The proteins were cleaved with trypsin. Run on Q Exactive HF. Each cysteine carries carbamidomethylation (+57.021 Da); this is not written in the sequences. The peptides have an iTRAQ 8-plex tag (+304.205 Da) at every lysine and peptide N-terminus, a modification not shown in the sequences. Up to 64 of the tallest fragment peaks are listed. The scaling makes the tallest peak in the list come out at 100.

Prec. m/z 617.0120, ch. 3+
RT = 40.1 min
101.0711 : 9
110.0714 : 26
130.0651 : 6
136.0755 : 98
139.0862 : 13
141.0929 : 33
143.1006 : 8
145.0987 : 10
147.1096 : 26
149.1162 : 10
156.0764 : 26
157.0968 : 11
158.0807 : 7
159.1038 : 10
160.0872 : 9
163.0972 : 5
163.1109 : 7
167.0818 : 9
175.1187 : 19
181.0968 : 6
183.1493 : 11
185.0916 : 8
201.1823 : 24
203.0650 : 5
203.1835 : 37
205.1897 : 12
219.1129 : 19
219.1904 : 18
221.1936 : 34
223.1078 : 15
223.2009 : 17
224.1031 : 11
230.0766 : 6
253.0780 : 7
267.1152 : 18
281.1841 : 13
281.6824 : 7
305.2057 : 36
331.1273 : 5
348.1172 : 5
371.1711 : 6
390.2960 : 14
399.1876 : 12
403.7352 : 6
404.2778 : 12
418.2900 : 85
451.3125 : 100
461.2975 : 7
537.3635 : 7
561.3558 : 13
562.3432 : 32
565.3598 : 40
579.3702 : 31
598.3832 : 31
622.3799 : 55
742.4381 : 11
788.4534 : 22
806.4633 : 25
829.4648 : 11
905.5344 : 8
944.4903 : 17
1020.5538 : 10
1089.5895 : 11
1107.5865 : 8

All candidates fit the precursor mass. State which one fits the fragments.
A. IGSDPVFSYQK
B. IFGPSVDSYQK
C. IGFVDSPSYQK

B fits best.

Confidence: 99%
Fragment ions:
y1+ +K	451.3125
y2+ +Q	579.3702
y3+ +Y	742.4381
y4+ +S	829.4648
y5+ +D	944.4903
b1+ +I	418.2900
b2+ +F	565.3598
b3+ +G	622.3799
b5+ +PS	806.4633
b6+ +V	905.5344
b7+ +D	1020.5538
b8+ +S	1107.5865
y2-NH3+	562.3432
b5-H2O+	788.4534
a1+	390.2960
a2+	537.3635
int(PS-CO)	157.0968
int(PS)	185.0916
int(DS)	203.0650
imm Q	101.0711
imm Y	136.0755